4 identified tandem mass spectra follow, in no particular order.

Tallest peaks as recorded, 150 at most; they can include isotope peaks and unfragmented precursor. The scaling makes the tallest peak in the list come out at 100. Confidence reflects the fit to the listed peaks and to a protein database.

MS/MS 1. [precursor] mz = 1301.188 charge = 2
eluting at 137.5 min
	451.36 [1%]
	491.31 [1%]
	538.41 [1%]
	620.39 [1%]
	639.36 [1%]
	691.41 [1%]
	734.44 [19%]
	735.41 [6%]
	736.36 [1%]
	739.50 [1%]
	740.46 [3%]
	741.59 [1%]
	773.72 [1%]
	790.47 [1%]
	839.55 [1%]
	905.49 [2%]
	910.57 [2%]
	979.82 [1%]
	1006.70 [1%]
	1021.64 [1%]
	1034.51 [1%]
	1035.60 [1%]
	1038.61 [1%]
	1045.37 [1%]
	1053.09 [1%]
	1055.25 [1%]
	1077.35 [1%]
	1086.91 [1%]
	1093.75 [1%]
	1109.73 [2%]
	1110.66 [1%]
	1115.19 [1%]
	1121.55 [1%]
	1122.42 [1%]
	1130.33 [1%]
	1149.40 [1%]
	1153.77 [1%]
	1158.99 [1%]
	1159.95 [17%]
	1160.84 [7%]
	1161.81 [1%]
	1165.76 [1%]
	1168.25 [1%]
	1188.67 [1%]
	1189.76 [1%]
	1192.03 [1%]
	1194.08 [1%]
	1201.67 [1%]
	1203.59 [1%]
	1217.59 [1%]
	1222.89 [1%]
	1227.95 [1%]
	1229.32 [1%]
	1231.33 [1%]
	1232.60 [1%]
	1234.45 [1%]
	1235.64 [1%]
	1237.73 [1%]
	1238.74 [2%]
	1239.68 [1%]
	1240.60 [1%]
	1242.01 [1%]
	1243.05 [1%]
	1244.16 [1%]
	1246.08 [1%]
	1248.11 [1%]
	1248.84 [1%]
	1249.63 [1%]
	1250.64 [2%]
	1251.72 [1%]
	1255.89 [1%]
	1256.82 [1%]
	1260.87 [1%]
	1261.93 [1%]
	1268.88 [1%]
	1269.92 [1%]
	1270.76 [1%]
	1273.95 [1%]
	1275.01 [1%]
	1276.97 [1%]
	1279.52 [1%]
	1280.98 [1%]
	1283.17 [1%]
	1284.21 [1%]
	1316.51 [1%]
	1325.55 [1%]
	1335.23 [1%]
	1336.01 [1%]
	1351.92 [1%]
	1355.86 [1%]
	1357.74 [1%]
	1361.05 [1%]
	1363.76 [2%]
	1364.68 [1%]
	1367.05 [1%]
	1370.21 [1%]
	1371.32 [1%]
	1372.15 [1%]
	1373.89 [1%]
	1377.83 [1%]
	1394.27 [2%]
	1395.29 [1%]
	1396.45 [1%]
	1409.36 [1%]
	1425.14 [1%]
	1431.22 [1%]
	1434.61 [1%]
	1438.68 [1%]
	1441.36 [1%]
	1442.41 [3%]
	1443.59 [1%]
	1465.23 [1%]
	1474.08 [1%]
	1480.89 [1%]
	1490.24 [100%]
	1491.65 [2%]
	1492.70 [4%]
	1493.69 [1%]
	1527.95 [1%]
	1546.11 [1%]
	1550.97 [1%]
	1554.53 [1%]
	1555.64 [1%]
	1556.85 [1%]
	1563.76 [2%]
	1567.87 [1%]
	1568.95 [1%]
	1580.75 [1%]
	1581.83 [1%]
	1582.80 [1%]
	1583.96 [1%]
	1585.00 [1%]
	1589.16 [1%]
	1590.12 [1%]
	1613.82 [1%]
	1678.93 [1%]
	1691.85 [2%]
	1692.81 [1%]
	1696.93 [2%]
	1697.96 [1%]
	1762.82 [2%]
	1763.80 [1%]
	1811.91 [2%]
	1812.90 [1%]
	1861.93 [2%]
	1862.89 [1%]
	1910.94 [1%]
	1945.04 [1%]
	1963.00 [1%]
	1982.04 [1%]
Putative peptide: (tmtpro)-WEAVDESELEAQAVTTSK(tmtpro)
Confidence: 90%
Molecular formula: C101[13C]14H183N23[15N]4O40
Backbone bonds with an ion: 3 of 17
Species: Homo sapiens
Order not shown by the fragments: W1-D5, E6-E10, A11-V14, T15-K18
Marked peaks: 740.46 [y4+], 741.59 [y4+ 13C], 905.49 [b5+], 1109.73 [y8+], 1110.66 [y8+ 13C], 1492.70 [b10+], 1493.69 [b10+ 13C], 1861.93 [b14+], 1862.89 [b14+ 13C]

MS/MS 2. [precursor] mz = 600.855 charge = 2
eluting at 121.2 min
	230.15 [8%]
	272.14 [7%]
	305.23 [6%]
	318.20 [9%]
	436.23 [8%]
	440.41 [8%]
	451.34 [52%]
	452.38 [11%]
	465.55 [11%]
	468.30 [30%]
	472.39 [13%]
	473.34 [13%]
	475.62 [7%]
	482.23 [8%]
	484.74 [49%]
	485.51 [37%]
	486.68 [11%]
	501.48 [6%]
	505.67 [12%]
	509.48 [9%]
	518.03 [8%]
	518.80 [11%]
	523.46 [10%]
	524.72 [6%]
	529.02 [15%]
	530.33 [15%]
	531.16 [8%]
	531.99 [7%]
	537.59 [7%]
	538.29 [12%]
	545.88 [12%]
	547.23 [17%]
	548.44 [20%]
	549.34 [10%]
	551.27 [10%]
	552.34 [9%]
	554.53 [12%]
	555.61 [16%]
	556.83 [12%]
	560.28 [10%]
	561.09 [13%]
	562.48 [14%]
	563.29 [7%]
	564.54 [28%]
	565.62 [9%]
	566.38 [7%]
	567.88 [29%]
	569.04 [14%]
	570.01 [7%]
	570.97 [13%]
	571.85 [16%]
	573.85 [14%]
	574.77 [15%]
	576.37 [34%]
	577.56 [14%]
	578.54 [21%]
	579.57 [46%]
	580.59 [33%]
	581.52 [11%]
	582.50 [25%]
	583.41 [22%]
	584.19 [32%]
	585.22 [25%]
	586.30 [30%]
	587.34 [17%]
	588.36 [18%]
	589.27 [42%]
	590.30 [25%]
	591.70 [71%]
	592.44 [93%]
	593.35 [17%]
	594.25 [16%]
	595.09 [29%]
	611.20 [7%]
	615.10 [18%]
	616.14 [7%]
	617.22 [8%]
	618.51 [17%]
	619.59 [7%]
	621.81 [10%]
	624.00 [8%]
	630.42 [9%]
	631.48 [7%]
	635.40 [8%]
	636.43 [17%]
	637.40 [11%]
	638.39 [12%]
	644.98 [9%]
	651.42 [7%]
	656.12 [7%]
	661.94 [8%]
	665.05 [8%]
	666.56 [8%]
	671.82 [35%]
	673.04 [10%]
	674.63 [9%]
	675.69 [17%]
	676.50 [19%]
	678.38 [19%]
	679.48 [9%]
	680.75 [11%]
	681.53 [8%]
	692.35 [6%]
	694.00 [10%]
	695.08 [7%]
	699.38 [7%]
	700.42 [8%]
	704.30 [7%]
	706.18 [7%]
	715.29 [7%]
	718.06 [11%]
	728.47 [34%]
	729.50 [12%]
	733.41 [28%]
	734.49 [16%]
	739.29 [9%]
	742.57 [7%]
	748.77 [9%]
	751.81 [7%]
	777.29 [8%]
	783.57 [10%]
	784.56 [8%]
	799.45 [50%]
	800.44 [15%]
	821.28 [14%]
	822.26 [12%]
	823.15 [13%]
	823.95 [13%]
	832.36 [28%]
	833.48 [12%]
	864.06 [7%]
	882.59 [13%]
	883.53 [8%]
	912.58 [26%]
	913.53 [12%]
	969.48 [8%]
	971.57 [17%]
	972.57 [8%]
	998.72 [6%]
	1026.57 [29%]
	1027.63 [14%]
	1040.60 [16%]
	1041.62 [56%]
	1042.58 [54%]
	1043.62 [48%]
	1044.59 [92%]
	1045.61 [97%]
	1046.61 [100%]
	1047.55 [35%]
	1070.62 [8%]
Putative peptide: (tmtpro)-YFIALNR
Confidence: 90%
Molecular formula: C51[13C]7H90N12[15N]2O13
Backbone bonds with an ion: 6 of 6
Species: Homo sapiens
Order not shown by the fragments: none
Marked peaks: 272.14 [y2-NH3+], 468.30 [b1+], 586.30 [y5+], 591.70 [p-H2O++], 700.42 [a3+], 728.47 [b3+], 729.50 [b3+ 13C], 733.41 [y6+], 734.49 [y6+ 13C], 799.45 [b4+], 800.44 [b4+ 13C], 912.58 [b5+], 913.53 [b5+ 13C], 1026.57 [b6+], 1027.63 [b6+ 13C]

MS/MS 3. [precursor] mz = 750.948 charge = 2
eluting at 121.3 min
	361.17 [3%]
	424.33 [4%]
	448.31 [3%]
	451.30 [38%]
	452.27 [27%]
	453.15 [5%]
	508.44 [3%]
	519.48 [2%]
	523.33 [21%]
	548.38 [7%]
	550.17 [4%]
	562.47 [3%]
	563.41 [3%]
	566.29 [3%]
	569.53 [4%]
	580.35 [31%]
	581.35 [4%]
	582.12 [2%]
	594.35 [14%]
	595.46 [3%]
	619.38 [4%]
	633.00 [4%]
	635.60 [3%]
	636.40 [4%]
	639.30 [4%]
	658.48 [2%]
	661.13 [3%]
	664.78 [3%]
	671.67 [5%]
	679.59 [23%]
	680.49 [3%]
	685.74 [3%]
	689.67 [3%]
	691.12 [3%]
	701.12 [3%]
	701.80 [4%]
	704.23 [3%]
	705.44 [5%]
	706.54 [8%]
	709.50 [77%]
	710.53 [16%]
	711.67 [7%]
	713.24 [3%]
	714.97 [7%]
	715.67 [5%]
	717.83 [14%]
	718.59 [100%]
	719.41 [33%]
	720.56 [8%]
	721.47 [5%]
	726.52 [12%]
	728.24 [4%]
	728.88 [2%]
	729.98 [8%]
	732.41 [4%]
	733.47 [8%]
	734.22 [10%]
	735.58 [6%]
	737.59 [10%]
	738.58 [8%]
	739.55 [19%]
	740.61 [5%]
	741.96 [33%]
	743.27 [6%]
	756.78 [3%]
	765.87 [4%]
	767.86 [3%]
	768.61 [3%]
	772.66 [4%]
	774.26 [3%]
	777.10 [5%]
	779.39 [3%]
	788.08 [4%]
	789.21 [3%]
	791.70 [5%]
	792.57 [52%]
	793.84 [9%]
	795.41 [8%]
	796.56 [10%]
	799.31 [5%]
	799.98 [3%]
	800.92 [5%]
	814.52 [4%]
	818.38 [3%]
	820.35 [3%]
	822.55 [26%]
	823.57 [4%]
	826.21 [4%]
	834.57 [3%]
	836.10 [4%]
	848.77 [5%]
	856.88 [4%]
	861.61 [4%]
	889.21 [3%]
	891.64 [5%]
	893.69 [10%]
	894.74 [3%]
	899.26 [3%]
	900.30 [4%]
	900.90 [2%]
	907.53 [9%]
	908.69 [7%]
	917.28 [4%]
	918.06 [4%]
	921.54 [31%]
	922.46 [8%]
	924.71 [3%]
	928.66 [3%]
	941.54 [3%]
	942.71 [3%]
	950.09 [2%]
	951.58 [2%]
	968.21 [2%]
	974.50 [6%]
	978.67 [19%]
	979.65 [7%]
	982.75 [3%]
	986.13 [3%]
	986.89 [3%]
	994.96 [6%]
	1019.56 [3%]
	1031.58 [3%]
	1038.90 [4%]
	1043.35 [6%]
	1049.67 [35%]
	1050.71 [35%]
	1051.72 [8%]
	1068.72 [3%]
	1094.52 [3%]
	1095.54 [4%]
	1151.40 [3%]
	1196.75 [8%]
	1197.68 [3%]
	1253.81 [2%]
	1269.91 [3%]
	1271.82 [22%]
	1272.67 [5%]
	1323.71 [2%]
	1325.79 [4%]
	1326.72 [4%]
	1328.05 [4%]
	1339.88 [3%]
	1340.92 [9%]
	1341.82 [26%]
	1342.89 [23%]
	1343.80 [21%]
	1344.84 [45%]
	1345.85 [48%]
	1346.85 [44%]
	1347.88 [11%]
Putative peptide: (tmtpro)-FAADLVEK(tmtpro)
Confidence: 99%
Molecular formula: C57[13C]14H115N11[15N]4O19
Backbone bonds with an ion: 7 of 7
Species: Homo sapiens
Order not shown by the fragments: none
Marked peaks: 424.33 [a1+], 451.30 [y1+], 523.33 [b2+], 580.35 [y2+], 581.35 [y2+ 13C], 594.35 [b3+], 595.46 [b3+ 13C], 679.59 [y3+], 680.49 [y3+ 13C], 709.50 [b4+], 710.53 [b4+ 13C], 741.96 [p-H2O++], 792.57 [y4+], 822.55 [b5+], 823.57 [b5+ 13C], 893.69 [a6+], 907.53 [y5+], 921.54 [b6+], 922.46 [b6+ 13C], 978.67 [y6+], 979.65 [y6+ 13C], 1049.67 [y7+]

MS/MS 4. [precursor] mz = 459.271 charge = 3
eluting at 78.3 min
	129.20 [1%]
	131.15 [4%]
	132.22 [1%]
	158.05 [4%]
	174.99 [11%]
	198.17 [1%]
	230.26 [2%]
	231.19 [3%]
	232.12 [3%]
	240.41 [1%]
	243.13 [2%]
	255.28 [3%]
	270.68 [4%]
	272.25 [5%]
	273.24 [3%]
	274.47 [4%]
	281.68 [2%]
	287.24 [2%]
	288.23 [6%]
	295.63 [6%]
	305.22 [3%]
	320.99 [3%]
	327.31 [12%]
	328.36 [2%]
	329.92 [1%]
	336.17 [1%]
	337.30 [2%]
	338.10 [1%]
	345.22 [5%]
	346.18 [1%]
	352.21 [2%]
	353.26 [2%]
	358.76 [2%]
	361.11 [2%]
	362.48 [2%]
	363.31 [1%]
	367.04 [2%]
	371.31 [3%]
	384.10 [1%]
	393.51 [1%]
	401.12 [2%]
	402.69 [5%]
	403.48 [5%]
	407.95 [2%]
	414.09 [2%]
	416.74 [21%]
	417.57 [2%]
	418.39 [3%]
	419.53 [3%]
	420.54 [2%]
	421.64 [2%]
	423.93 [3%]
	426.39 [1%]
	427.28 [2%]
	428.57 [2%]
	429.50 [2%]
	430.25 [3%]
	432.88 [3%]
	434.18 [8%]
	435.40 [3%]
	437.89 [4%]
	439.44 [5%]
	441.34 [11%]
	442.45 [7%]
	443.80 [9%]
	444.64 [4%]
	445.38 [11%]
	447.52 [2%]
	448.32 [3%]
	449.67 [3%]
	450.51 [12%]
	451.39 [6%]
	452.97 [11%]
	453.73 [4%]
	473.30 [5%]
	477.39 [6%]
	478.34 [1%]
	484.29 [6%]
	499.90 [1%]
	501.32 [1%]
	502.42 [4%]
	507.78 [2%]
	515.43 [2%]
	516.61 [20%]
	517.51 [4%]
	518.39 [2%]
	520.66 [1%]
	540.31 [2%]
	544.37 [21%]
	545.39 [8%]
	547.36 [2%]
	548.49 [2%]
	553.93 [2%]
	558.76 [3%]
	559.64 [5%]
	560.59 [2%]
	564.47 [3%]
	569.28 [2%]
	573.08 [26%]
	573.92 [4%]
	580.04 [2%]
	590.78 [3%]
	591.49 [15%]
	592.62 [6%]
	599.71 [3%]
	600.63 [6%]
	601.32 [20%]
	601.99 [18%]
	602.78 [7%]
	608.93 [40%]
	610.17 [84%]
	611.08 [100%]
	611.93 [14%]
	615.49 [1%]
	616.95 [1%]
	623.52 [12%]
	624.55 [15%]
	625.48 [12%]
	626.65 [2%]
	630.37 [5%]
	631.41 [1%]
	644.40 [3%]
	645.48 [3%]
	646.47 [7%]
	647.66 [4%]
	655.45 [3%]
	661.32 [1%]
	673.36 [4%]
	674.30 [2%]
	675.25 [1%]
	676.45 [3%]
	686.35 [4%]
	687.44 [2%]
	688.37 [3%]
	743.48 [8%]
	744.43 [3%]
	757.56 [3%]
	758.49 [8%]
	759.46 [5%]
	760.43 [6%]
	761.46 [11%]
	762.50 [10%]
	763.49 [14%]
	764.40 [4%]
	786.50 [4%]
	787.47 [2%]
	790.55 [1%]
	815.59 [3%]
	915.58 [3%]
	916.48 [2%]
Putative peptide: (tmtpro)-RELEAQLGR
Confidence: 99%
Molecular formula: C52[13C]7H103N17[15N]2O18
Backbone bonds with an ion: 8 of 8
Species: Homo sapiens
Order not shown by the fragments: none
Marked peaks: 174.99 [y1+], 232.12 [y2+], 327.31 [y3-H2O+], 345.22 [y3+], 416.74 [b4++], 473.30 [y4+], 516.61 [b6++], 544.37 [y5+], 545.39 [y5+ 13C], 573.08 [b7++], 601.32 [b8++], 673.36 [y6+], 674.30 [y6+ 13C], 786.50 [y7+], 787.47 [y7+ 13C], 915.58 [y8+]

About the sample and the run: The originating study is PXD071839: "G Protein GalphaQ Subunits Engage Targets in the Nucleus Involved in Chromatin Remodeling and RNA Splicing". Origin (species): Homo sapiens. Sample details: strain: HEK293A; material: cells; extract: streptavidin pulldown of biotinylated proteins; multiplexed conditions: Galphaq(Q209L)-TurboID, Galphaq(wild type)-TurboID, TurboID-CaaX control. Protease: trypsin. Instrument: Orbitrap Fusion, CID. Fragment m/z values are accurate only to about 0.5.